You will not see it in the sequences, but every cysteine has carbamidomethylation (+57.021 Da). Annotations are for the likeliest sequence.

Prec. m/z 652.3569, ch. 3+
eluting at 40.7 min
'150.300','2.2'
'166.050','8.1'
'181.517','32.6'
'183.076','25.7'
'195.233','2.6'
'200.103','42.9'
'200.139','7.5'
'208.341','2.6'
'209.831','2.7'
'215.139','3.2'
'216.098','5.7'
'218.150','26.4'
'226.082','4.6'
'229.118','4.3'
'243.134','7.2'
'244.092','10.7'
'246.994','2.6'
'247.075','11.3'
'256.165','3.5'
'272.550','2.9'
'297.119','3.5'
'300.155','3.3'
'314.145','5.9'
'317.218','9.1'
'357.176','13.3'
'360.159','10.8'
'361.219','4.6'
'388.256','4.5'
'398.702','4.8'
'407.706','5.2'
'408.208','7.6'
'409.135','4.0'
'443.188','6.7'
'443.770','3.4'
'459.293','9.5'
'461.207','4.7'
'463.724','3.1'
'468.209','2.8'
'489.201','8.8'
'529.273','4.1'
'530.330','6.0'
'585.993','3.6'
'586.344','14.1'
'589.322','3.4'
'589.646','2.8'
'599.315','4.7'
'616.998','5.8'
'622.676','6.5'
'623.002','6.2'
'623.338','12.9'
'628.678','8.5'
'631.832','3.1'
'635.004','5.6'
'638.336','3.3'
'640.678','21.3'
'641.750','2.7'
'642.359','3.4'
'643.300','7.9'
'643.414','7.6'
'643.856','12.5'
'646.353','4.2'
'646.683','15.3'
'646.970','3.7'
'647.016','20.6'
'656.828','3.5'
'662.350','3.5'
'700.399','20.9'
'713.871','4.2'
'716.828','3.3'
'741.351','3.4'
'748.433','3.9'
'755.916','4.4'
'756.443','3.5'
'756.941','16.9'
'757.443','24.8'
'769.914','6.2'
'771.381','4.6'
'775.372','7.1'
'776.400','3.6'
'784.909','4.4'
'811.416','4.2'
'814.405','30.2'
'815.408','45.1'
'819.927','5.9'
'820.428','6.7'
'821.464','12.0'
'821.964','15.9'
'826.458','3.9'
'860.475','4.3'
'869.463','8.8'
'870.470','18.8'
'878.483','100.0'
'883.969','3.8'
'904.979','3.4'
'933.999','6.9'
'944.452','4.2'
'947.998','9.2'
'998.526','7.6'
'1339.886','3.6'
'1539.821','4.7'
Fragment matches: 878.483 is y16++ | 200.103 is b2 | 218.150 is y2 | 183.076 is b2-NH3 | 757.443 is y14++ M+1 | 700.399 is y13++ | 647.016 is p-NH3+++ M+1 | 756.941 is y14++ | 821.964 is y15++ M+1 | 646.683 is p-NH3+++ | 586.344 is y11++ | 357.176 is NEL internal | 643.856 is y12++ | 821.464 is y15++ | 244.092 is NE internal | 459.293 is y5 | 317.218 is y3 | 869.463 is b16++ | 628.678 is y17+++ | 643.414 is y7 | 200.139 is y2-H2O | 243.134 is EL internal | 933.999 is y17-NH3++ | 443.188 is b4 | 820.428 is b15++ M+1 | 530.330 is y6 | 819.927 is b15++ | 314.145 is b3 | 216.098 is NE-CO internal | 599.315 is b10++ | 226.082 is NE-H2O internal | 388.256 is y4 | 229.118 is LD internal | 811.416 is b15-NH3++ | 646.353 is p-H2O+++ | 529.273 is DREK internal | 748.433 is y14-NH3++ | 585.993 is y16+++ | 256.165 is LAA internal | 297.119 is b3-NH3 | 656.828 is b11++ | 443.770 is y9++ | 904.979 is b17++ | 300.155 is DLA internal | 215.139 is EL-CO internal
First choice: AQNELLDREKDLAAAVAK 0.99
Modified residues: none
Chemical formula: C83H143N25O29
Calculated mass: 1954.0484 Da
Error: +0.3 ppm
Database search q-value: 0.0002
Species: Chlamydomonas reinhardtii
Observed mass: 1954.049 Da
Order not fixed by the main ion series: R8-E9

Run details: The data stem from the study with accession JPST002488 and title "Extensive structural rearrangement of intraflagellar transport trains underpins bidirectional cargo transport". The sample was taken from Chlamydomonas reinhardtii. Sample conditions: strain: CC-4422 (dhc1b-3, mt+); genotype: dhc1b-3 temperature-sensitive dynein-2 heavy chain mutant; material: cilia; treatment: 34 °C for 10 hours, in situ DSSO cross-linking; medium: Tris-acetate-phosphate (TAP); extract: DSSO cross-linked peptides, size exclusion chromatography fraction; fraction: SEC C4. The proteins underwent trypsin digestion. Which instrument? Orbitrap Eclipse.